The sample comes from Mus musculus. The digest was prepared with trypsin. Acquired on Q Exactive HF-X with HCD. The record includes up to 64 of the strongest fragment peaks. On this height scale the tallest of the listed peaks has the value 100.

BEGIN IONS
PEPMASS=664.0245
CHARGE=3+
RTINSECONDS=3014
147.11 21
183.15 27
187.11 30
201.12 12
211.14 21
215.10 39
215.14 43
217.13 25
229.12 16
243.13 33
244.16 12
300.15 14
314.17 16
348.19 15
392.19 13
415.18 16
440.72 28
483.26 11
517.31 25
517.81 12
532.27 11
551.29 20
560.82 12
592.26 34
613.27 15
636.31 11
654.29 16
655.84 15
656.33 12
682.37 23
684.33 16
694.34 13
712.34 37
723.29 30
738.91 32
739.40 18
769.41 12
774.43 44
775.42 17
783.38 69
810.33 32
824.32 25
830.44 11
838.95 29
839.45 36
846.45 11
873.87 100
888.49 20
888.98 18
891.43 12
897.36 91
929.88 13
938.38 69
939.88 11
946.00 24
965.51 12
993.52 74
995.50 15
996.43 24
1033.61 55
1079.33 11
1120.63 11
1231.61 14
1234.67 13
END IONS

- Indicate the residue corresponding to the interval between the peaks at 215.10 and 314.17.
  The two peaks differ by 99.07; this matches valine (V), residue mass 99.07.

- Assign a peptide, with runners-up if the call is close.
  VDVEALENSPGATYIRKK - very high, 99%

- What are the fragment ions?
  y1 +K (147.11); y9 (1033.61); y9(2+) (517.31); y10 +S (1120.63); y10(2+) (560.82); y12(2+) +EN (682.37); y13(2+) +L (738.91); y14(2+) +A (774.43); y15(2+) +E (838.95); y16(2+) +V (888.49); y17(2+) +D (946.00); b2 +VD (215.10); b3 +V (314.17); y15-17(2+) (830.44); a2 (187.11); int(VEA) (300.15); int(DVEA) (415.18); y15(2+) 13C (839.45)
Apparently also in the isolation window: FAQEHVAPLVSSMDENSK (3+, m/z 663.65): y3 (348.19); y5 (592.26); b6 (712.34); y6 (723.29); b7 (783.38); y7 (810.33); y8 (897.36); b9 (993.52); y9 (996.43)